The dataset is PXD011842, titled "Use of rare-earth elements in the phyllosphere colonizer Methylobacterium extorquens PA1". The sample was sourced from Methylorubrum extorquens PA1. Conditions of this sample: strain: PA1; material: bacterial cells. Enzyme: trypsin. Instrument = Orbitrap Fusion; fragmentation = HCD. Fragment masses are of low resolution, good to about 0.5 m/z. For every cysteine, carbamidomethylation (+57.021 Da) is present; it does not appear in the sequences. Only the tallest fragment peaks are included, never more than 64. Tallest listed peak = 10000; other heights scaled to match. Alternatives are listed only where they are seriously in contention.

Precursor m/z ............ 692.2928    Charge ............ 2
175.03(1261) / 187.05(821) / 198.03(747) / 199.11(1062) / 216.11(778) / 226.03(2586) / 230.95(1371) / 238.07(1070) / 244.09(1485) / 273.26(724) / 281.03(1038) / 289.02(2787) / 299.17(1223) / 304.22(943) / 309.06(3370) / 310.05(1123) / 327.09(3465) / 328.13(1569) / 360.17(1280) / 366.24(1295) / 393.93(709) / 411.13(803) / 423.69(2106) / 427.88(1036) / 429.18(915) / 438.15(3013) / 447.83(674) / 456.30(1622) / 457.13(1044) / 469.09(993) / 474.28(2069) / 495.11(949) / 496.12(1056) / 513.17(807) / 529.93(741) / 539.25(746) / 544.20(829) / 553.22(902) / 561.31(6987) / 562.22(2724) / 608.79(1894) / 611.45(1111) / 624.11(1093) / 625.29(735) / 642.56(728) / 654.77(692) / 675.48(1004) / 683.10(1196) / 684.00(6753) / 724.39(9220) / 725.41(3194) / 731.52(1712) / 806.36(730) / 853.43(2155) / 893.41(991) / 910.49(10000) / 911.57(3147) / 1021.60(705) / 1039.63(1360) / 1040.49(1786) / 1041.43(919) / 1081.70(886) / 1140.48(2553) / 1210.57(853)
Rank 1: ENTEGEYSNAGGR
Confidence: 0.99
Molecular formula: C54H82N18O25
Precursor mass error: +0.9 ppm
Explained intensity: 49%
Measured neutral mass: 1382.571 Da
Stretches of unproven order: E1-N2, S8-N9, A10-G12
Peak labels:
175.03: y1
216.11: a2
244.09: b2
327.09: b3-H2O
360.17: y4
456.30: y5-H2O or b4-H2O
474.28: b4 or y5
513.17: b5-H2O
561.31: y6
562.22: y6 isotope
724.39: y7
725.41: y7 isotope
806.36: b7-NH3
853.43: y8
893.41: b8-NH3 or y9-NH3
910.49: y9
911.57: y9 isotope
1021.60: y10-H2O
1039.63: y10
1140.48: y11